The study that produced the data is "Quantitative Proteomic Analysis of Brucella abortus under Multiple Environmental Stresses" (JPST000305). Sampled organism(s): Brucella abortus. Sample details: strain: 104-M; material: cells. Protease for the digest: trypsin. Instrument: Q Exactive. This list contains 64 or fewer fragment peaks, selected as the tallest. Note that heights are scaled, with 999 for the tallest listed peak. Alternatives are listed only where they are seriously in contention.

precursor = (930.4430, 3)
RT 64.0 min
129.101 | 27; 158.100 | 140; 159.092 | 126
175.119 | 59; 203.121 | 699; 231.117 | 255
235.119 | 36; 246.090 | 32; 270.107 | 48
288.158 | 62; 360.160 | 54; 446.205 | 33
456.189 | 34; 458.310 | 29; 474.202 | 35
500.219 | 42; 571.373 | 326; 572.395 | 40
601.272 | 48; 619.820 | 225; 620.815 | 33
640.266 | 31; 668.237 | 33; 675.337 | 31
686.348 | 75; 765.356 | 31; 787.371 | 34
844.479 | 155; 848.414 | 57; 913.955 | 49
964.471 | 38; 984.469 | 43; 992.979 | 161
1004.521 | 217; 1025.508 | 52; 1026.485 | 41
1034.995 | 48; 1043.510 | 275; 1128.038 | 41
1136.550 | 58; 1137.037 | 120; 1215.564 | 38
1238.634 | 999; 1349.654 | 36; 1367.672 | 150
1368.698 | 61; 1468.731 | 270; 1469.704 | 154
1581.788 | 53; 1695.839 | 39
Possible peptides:
#1 MVEGTWTGTMNLTEPHC(+57.02)GTDLGLLR: near certain
Modifications: carbamidomethylation on C17
Elemental formula: C118H189N33O39S3
Calculated monoisotopic mass: 2788.2983 Da
Precursor mass error: +3.2 ppm
Intensity explained: 76%
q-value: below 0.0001
Protein's organism: Brucella abortus
Precursor neutral mass: 2788.307 Da
Peak assignments:
159.092: imm(W)
175.119: y1
203.121: a2
231.117: b2
235.119: internal PH
246.090: internal MN
360.160: b3
446.205: internal GTWT
458.310: y4
474.202: internal EGTW
500.219: b5-H2O
619.820: y11++
675.337: y12-H2O++
844.479: y8
848.414: y15++
913.955: y16++
964.471: y17++
984.469: y18-NH3++
992.979: y18++
1004.521: y9
1034.995: y19-NH3++
1043.510: y19++
1128.038: y20-NH3++
1136.550: y20++
1215.564: y22++
1238.634: y11
1349.654: y12-H2O
1367.672: y12
1468.731: y13
1581.788: y14
1695.839: y15